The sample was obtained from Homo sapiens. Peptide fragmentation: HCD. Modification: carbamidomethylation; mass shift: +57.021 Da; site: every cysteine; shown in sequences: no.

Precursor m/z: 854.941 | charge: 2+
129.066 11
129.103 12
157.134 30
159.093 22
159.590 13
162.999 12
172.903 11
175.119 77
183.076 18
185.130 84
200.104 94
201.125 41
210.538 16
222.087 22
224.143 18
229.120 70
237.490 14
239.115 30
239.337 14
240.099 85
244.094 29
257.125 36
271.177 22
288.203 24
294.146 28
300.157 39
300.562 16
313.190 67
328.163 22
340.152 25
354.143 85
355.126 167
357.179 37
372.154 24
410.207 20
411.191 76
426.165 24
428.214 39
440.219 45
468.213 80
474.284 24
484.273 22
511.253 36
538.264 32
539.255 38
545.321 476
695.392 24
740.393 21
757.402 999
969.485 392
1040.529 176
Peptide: IAQQDLAPDPDAWLR
Reliability: 0.95
Modified residues: none | Chemical formula: C76H117N21O24 | Protein: Fanconi anemia group E protein (FANCE, Q9HB96) | Location: 120-134 | Species: Homo sapiens | Neutral mass: 1707.867 Da
Annotated peaks: 175.119 (y1); 288.203 (y2); 474.284 (y3); 545.321 (y4); 757.402 (y6); 969.485 (y8); 1040.529 (y9); 185.130 (b2); 313.190 (b3); 740.393 (b7); 271.177 (y2-NH3); 538.264 (b5-H2O); 539.255 (b5-NH3); 157.134 (a2); 200.104 (internal AQ); 201.125 (internal DL-CO); 229.120 (internal DL); 244.094 (internal QD); 257.125 (internal QQ); 300.157 (internal DLA); 328.163 (internal AQQ); 357.179 (internal QDL); 372.154 (internal QQD); 428.214 (internal QDLA); 159.093 (imm W)